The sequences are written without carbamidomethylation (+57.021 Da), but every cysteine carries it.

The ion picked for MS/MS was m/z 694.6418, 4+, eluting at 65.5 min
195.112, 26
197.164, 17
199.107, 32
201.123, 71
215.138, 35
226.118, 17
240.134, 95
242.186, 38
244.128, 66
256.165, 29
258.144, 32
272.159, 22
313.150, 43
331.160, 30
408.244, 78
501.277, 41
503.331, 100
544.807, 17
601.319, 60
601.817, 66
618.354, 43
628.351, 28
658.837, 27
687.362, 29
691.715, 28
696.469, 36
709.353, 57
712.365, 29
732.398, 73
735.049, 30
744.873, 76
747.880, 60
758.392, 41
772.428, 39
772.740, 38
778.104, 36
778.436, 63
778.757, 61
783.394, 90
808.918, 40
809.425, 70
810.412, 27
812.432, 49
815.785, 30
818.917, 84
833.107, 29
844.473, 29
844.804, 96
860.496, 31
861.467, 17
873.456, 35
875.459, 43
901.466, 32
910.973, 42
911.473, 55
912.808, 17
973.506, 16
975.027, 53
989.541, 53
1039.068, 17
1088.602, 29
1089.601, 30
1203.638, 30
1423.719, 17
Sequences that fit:
- SGVSLAALKKALAAAGYDVEKNN[Deamidated]SRIK - 95%
Mods: deamidation on N23 | Formula: C121H207N35O39 | Precursor mass error: +3.3 ppm | Intensity explained: 61% | Cleavages seen: 18 of 26 | Stretches of unproven order: S1-V3, A6-L8, G16-Y17, S24-K27
Fragment matches:
201.123  int SL
226.118  b3-H2O+
240.134  int EK-H2O
242.186  y2-H2O+
244.128  b3+
256.165  int LAA
258.144  int EK
272.159  int SLA
313.150  b4-H2O+
331.160  b4+
503.331  y4+
544.807  y9++
601.319  y5-NH3+
618.354  y5+
712.365  y12++
732.398  y6+
747.880  y13++
778.104  y22+++
778.436  b17-NH3++
783.394  y14++
810.412  y15-NH3++
815.785  y23+++
818.917  y15++
844.473  b18++
844.804  y24+++
860.496  y7+
875.459  y16++
910.973  y17++
911.473  y17++ M+1
975.027  y18++
989.541  y8+
1039.068  y19++
1088.602  y9+
1089.601  y9+ M+1
1203.638  y10+
1423.719  y12+

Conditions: Biological source: Homo sapiens. Protease used: trypsin. Fragmentation was carried out by HCD.